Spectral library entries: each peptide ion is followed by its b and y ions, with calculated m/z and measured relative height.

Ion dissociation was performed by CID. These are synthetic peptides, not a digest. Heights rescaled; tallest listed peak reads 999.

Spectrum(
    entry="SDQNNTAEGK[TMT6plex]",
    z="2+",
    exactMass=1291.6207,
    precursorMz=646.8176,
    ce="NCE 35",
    peaks=[
    (331.125, 20, "b3"),
    (367.716, 10, "y5 2+"),
    (376.276, 150, "y1"),
    (433.297, 999, "y2"),
    (445.168, 100, "b4"),
    (481.759, 40, "y7 2+"),
    (545.788, 190, "y8 2+"),
    (559.211, 80, "b5"),
    (562.340, 779, "y3"),
    (603.302, 130, "y9 2+"),
    (633.377, 659, "y4"),
    (660.258, 120, "b6"),
    (731.295, 160, "b7"),
    (734.425, 280, "y5"),
    (848.468, 140, "y6"),
    (860.338, 210, "b8"),
    (917.360, 80, "b9"),
    (962.510, 220, "y7"),
    (1090.569, 20, "y8")
]
)

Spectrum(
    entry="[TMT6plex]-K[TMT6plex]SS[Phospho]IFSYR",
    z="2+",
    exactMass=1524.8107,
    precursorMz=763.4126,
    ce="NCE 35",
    peaks=[
    (338.182, 200, "y2"),
    (343.187, 20, "y5 2+"),
    (425.214, 230, "y3"),
    (477.775, 10, "b4 2+"),
    (551.309, 10, "b5 2+"),
    (572.283, 430, "y4"),
    (587.428, 270, "b1"),
    (594.825, 30, "b6 2+"),
    (674.460, 130, "b2"),
    (676.357, 110, "b7 2+"),
    (685.367, 999, "y5"),
    (841.458, 240, "b3"),
    (852.365, 70, "y6"),
    (939.397, 130, "y7"),
    (954.543, 40, "b4"),
    (1101.611, 180, "b5"),
    (1188.643, 10, "b6"),
    (1351.706, 60, "b7")
]
)

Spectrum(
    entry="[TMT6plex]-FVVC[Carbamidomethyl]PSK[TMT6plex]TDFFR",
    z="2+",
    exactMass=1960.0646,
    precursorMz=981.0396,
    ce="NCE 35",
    peaks=[
    (322.187, 10, "y2"),
    (377.239, 310, "b1"),
    (469.256, 639, "y3"),
    (476.307, 460, "b2"),
    (575.375, 350, "b3"),
    (584.283, 50, "y4"),
    (613.840, 30, "y8 2+"),
    (638.878, 10, "b7 2+"),
    (685.330, 80, "y5"),
    (689.402, 20, "b8 2+"),
    (693.856, 130, "y9 2+"),
    (735.406, 350, "b4"),
    (743.390, 70, "y10 2+"),
    (746.915, 200, "b9 2+"),
    (792.924, 140, "y11 2+"),
    (820.450, 90, "b10 2+"),
    (832.459, 10, "b5"),
    (893.984, 180, "b11 2+"),
    (919.491, 50, "b6"),
    (1042.588, 20, "y6"),
    (1129.620, 60, "y7"),
    (1226.673, 679, "y8"),
    (1276.749, 50, "b7"),
    (1377.797, 40, "b8"),
    (1386.704, 629, "y9"),
    (1485.772, 529, "y10"),
    (1492.823, 999, "b9"),
    (1584.841, 330, "y11"),
    (1639.892, 30, "b10"),
    (1786.960, 140, "b11")
]
)

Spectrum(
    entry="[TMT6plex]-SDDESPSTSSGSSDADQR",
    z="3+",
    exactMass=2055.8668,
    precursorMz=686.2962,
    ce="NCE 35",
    peaks=[
    (303.178, 500, "y2"),
    (418.204, 250, "y3"),
    (461.697, 100, "y9 2+"),
    (489.242, 300, "y4"),
    (505.213, 150, "y10 2+"),
    (547.256, 150, "b3"),
    (555.737, 200, "y11 2+"),
    (599.253, 100, "y12 2+"),
    (604.269, 500, "y5"),
    (647.779, 599, "y13 2+"),
    (676.299, 250, "b4"),
    (691.301, 150, "y6"),
    (763.331, 799, "b5"),
    (778.333, 400, "y7"),
    (835.354, 999, "y8"),
    (860.383, 100, "b6"),
    (922.386, 350, "y9"),
    (947.416, 150, "b7"),
    (1009.418, 150, "y10"),
    (1048.463, 250, "b8"),
    (1135.495, 200, "b9"),
    (1197.498, 50, "y12")
]
)

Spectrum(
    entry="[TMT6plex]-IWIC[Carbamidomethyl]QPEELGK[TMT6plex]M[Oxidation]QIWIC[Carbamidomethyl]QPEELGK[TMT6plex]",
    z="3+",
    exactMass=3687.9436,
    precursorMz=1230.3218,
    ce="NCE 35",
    peaks=[
    (376.276, 200, "y1"),
    (433.297, 133, "y2"),
    (529.334, 200, "b2"),
    (642.418, 133, "b3"),
    (675.424, 133, "y4"),
    (744.890, 67, "y10 2+"),
    (801.432, 67, "y11 2+"),
    (802.448, 133, "b4"),
    (804.466, 67, "y5"),
    (865.461, 133, "y12 2+"),
    (901.519, 799, "y6"),
    (907.008, 266, "b11 2+"),
    (930.507, 466, "b5"),
    (938.979, 133, "y13 2+"),
    (980.525, 200, "b12 2+"),
    (1029.578, 266, "y7"),
    (1044.555, 333, "b13 2+"),
    (1101.097, 666, "b14 2+"),
    (1117.608, 67, "y14 2+"),
    (1146.118, 266, "y15 2+"),
    (1156.602, 333, "b7"),
    (1189.608, 999, "y8"),
    (1194.136, 333, "b15 2+"),
    (1202.660, 599, "y16 2+"),
    (1250.678, 266, "b16 2+"),
    (1267.182, 67, "y17 2+"),
    (1285.645, 200, "b8"),
    (1302.693, 533, "y9"),
    (1330.694, 333, "b17 2+"),
    (1380.229, 866, "y19 2+"),
    (1394.723, 799, "b18 2+"),
    (1398.729, 266, "b9"),
    (1488.772, 666, "y10"),
    (1507.771, 200, "b20 2+"),
    (1524.274, 266, "y21 2+"),
    (1572.292, 200, "b21 2+"),
    (1580.816, 333, "y22 2+"),
    (1601.856, 333, "y11"),
    (1628.834, 200, "b22 2+"),
    (1657.345, 133, "b23 2+"),
    (1673.856, 666, "y23 2+"),
    (1729.914, 200, "y12"),
    (1813.008, 133, "b11"),
    (1876.950, 67, "y13")
]
)

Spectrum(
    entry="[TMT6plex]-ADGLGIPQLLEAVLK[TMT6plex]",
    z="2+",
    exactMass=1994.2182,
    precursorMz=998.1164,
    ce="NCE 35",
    peaks=[
    (301.207, 10, "b1"),
    (376.276, 130, "y1"),
    (416.234, 200, "b2"),
    (473.256, 50, "b3"),
    (489.360, 110, "y2"),
    (586.340, 90, "b4"),
    (588.428, 50, "y3"),
    (643.361, 420, "b5"),
    (659.465, 100, "y4"),
    (756.445, 699, "b6"),
    (788.508, 70, "y5"),
    (853.498, 10, "b7"),
    (901.592, 70, "y6"),
    (981.557, 50, "b8"),
    (1014.676, 40, "y7"),
    (1094.641, 40, "b9"),
    (1142.735, 10, "y8"),
    (1207.725, 50, "b10"),
    (1239.787, 999, "y9"),
    (1336.767, 60, "b11"),
    (1352.871, 40, "y10"),
    (1407.804, 50, "b12"),
    (1409.893, 130, "y11"),
    (1506.873, 70, "b13"),
    (1522.977, 20, "y12"),
    (1579.998, 210, "y13"),
    (1619.957, 80, "b14"),
    (1695.025, 30, "y14")
]
)